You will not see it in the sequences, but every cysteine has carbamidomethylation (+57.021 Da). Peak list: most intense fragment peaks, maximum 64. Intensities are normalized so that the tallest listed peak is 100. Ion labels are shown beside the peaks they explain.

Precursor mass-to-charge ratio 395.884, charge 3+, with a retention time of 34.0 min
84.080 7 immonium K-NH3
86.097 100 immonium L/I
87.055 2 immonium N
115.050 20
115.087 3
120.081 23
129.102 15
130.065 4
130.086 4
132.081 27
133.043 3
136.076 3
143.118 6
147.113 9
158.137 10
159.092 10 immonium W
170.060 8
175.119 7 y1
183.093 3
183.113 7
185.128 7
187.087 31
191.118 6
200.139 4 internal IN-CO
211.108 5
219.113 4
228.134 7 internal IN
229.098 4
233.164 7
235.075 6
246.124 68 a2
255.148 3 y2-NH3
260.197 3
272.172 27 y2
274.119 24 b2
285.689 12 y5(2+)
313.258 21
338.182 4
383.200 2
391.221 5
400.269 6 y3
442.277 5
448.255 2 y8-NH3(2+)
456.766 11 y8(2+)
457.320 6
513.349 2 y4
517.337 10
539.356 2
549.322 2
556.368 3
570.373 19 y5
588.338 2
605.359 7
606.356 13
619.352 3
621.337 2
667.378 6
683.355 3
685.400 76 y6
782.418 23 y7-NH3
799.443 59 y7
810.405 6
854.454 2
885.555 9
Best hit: SWINN(deam)GLKPR, 98%
PTMs: deamidation on N5 | Bond coverage: 8 of 9 | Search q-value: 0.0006 | Protein's organism: Sordaria macrospora

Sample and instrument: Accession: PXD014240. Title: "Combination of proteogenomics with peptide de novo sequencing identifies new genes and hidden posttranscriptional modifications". Origin (species): Sordaria macrospora. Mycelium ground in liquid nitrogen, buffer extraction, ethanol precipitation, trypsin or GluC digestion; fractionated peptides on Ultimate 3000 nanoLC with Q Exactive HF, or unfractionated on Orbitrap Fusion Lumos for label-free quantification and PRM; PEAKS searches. Experimental condition: strain: R19027 (wild type); genotype: wild type; genome: PRJNA391581; material: mycelium; time: 7 days; medium: BMM liquid medium; method: trypsin digestion, pH 8. Proteolytic enzyme: trypsin.